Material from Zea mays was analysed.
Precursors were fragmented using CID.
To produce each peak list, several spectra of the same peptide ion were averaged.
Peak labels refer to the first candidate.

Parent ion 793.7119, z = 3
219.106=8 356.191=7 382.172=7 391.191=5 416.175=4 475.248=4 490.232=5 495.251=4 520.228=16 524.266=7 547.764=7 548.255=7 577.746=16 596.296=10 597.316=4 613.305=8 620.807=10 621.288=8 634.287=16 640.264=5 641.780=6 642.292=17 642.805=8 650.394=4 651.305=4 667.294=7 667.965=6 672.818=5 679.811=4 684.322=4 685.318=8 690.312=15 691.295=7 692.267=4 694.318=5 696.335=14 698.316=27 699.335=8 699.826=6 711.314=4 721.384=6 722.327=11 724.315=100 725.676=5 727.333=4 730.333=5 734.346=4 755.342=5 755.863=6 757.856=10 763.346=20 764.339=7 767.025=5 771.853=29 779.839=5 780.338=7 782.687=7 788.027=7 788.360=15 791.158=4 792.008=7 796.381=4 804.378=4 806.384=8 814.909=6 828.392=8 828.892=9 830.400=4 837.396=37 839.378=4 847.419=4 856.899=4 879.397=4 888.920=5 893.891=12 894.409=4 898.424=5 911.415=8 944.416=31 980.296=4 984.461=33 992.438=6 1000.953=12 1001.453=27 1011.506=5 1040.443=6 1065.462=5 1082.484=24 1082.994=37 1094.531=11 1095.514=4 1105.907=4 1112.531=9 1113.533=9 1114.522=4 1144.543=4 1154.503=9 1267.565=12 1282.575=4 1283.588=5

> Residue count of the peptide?
Number of residues: 22.

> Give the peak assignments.
- int NLQ, 356.191
- y3, 391.191
- b5, 416.175
- y4, 520.228
- y9-H2O^2+, 547.764
- y9-NH3^2+, 548.255
- b12^2+, 577.746
- y10^2+, 613.305
- b13^2+, 634.287
- b7, 640.264
- y5, 667.294
- b14^2+, 698.316
- y6, 724.315
- b15-NH3^2+, 763.346
- b15^2+, 771.853
- precursor-NH3^3+, 788.027
- precursor-NH3^3+ M+1, 788.360
- b16^2+, 828.392
- b16^2+ M+1, 828.892
- y7, 837.396
- b17^2+, 856.899
- b10, 911.415
- y8, 984.461
- b11, 1040.443
- y9-H2O, 1094.531
- y9-NH3, 1095.514
- y9, 1112.531
- y9 M+1, 1113.533
- y9 M+2, 1114.522
- b12, 1154.503
- b13, 1267.565

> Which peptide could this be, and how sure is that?
* AGESASHGLTENLQFLGFETDR	99%

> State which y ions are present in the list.
y3, y4, y5, y6, y7, y8, y9 and y10.

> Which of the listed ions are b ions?
b5, b7, b10, b11, b12, b13, b14, b15, b16 and b17.

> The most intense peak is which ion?
The signal at m/z 724.315 corresponds to y6, namely the last 6 residues (GFETDR), charge 1+.